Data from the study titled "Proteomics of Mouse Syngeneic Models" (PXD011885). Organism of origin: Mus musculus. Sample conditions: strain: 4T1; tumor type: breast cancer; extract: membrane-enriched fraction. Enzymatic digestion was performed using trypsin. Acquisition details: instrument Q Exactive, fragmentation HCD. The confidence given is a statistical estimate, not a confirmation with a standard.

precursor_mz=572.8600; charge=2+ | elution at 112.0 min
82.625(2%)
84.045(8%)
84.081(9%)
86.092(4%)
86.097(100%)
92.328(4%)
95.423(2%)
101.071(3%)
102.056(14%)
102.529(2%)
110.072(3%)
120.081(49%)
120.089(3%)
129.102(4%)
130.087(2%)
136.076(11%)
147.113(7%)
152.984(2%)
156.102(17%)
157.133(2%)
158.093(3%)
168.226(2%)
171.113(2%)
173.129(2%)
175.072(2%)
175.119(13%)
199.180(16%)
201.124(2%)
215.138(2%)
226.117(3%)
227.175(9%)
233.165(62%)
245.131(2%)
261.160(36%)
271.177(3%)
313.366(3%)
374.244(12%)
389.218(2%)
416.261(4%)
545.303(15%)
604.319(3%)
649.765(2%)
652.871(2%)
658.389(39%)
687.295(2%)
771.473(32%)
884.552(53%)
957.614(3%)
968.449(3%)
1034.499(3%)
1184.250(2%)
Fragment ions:
84.045: immonium E-H2O
86.097: immonium L/I
101.071: immonium Q
102.056: immonium E
120.081: immonium F
158.093: y1-NH3
175.119: y1
199.180: internal IL-CO
227.175: internal IL
233.165: a2
261.160: b2
271.177: y2-NH3
374.244: b3
416.261: y3
545.303: y4
658.389: y5
771.473: y6
884.552: y7
Peptide matches:
1. FILILEQIR - 0.99
Calculated monoisotopic mass: 1143.7016 Da; Explained intensity: 80%; From protein: Sterol O-acyltransferase 1 (Soat1, Q61263); Location: 244-252; Precursor neutral mass: 1143.705 Da; Residues the ladder does not order: F1-I2, Q7-I8